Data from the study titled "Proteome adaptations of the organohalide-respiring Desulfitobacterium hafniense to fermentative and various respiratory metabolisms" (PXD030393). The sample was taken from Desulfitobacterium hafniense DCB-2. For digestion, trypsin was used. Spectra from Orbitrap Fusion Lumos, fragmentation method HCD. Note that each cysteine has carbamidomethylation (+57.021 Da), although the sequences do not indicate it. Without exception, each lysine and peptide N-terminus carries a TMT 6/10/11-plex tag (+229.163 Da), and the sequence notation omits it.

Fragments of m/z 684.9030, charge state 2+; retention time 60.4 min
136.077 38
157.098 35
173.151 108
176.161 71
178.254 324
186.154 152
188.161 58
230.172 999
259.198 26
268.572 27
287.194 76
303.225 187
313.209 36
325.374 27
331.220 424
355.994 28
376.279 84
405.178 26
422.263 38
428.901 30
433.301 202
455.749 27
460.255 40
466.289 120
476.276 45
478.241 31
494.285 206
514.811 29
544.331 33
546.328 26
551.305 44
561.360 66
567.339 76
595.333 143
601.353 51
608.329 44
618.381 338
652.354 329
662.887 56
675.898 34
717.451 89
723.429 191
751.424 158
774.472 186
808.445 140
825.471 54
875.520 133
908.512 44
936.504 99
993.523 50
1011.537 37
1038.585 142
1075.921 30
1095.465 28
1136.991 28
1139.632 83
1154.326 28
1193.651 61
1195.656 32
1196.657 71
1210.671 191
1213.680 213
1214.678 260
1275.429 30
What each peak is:
376.28 y1
433.30 y2
561.36 y3
618.38 y4
717.45 y5
774.47 y6
875.52 y7
1038.59 y8
331.22 b1
494.29 b2
595.33 b3
652.35 b4
751.42 b5
808.45 b6
936.50 b7
993.52 b8
544.33 y3-NH3
601.35 y4-NH3
476.28 b2-H2O
303.23 a1
466.29 a2
567.34 a3
723.43 a5
908.51 a7
675.90 prec-H2O^2
157.10 internal GV
136.08 immonium Y
230.17 cleaved tag
Top candidate: TYTGVGQGK
Probability correct: 99%
Modified residues: only the fixed ones | Monoisotopic mass: 1367.7815 Da | Precursor mass error: +7.3 ppm | Backbone bonds with an ion: 8 of 8 | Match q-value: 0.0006 | Protein: Urocanate reductase (Dhaf_4309, B8FUP4) | Termini: one end was not made by the enzyme